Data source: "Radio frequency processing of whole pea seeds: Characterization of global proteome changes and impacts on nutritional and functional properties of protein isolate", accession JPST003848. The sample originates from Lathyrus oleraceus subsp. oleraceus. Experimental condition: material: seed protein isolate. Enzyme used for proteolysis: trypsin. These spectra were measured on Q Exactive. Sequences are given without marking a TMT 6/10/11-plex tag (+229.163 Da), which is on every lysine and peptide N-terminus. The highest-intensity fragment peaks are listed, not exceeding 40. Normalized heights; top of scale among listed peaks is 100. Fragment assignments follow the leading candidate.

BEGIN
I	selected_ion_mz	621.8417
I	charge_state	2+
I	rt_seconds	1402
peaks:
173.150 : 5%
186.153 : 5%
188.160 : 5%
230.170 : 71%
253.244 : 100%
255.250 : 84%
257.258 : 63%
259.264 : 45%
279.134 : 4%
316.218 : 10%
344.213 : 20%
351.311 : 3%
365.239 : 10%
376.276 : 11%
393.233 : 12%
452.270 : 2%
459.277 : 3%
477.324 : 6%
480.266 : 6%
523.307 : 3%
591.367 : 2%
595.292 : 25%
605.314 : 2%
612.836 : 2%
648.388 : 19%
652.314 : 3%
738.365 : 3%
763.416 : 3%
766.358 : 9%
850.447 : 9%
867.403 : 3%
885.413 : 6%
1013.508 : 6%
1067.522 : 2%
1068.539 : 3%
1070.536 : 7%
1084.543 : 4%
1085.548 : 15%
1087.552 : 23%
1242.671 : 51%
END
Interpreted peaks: 376.276 y1; 477.324 y2; 591.367 y3; 648.388 y4; 763.416 y5; 850.447 y6; 393.233 b1; 480.266 b2; 595.292 b3; 652.314 b4; 766.358 b5; 867.403 b6; 365.239 a1; 452.270 a2; 738.365 a5; 612.836 precursor-H2O++; 1242.671 precursor; 230.170 cleaved tag
Peptide call: YSDGNTK
Confidence: secure, 99%
Modifications: only the fixed ones; Molecular formula: C48[13C]8H89N11[15N]2O18; Calculated monoisotopic mass: 1241.6658 Da; Precursor mass error: +2.5 ppm; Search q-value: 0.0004; Protein match: Phytocyanin domain-containing protein (KIW84_051134, A0A9D4WNC8); Position in protein: 92-98; Organism: Pisum sativum; Observed mass: 1241.669 Da; Residues the ladder does not order: none